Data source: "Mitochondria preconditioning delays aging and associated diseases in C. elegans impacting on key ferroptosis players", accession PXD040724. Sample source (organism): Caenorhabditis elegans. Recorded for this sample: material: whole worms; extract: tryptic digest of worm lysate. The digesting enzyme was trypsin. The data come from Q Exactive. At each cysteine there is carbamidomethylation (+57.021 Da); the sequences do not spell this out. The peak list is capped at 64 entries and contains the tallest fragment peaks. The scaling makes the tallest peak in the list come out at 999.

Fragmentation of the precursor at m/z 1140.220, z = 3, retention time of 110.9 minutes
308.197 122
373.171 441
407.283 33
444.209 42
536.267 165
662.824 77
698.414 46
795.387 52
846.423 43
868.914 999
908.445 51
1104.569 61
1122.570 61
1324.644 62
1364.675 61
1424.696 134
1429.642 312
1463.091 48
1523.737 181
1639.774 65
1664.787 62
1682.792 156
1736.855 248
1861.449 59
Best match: LTNAEEHLTISDVSTAPPIPDTMRQEQAPQE, highly likely, 90%
Elemental formula: C144H232N40O54S | Calculated mass: 3417.6358 Da | Share of listed intensity explained: 82% | Protein match: RNA polymerase II transcription factor SIII p18 subunit (elb-1, G5ECR7) | Protein's organism: Caenorhabditis elegans | Observed mass: 3417.638 Da
Marked peaks:
* 373.171 = y3
* 444.209 = y4
* 1429.642 = y12
* 1639.774 = y14
* 1736.855 = y15
* 868.914 = y15 2+
* 908.445 = b8
* 1122.570 = b10
* 1324.644 = b12
* 662.824 = b12 2+
* 1682.792 = b16
* 1523.737 = b28 2+
* 1104.569 = b10-H2O
* 1664.787 = b16-H2O
* 308.197 = PPI internal